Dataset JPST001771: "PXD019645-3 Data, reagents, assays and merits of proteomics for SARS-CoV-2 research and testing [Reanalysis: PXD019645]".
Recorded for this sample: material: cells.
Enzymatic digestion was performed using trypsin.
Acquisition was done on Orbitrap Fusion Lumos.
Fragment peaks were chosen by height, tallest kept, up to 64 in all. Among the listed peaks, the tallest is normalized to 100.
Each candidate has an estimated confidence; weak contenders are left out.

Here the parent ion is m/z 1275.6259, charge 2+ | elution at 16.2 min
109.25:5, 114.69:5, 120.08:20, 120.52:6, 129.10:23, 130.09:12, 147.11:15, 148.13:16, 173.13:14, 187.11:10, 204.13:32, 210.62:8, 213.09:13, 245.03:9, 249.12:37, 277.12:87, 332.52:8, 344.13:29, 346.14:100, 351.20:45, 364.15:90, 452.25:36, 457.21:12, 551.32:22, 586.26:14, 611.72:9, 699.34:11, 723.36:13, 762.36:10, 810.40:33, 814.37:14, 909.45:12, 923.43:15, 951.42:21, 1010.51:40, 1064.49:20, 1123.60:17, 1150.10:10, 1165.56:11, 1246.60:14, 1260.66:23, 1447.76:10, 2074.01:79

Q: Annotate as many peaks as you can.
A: 346.14 is b3-H2O, 364.15 is b3, 277.12 is b2, 2074.01 is y19, 351.20 is y3, 1010.51 is y10, 249.12 is a2, 452.25 is y4, 810.40 is y8, 204.13 is y2, 344.13 is PDM internal, 129.10 is y1-H2O, 1260.66 is y12, 551.32 is y5, 120.08 is Imm-F, 1123.60 is y11, 147.11 is y1, 213.09 is PD internal, 723.36 is y7, 130.09 is y1-NH3, 457.21 is IPDM internal, 699.34 is PDMLEL internal, 187.11 is y2-NH3

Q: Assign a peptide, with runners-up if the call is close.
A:
- FESIPDMLELDHLTVSGDVTFGK (99%)

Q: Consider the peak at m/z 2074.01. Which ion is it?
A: The signal at m/z 2074.01 corresponds to y19, namely the last 19 residues (PDMLELDHLTVSGDVTFGK), charge 1+.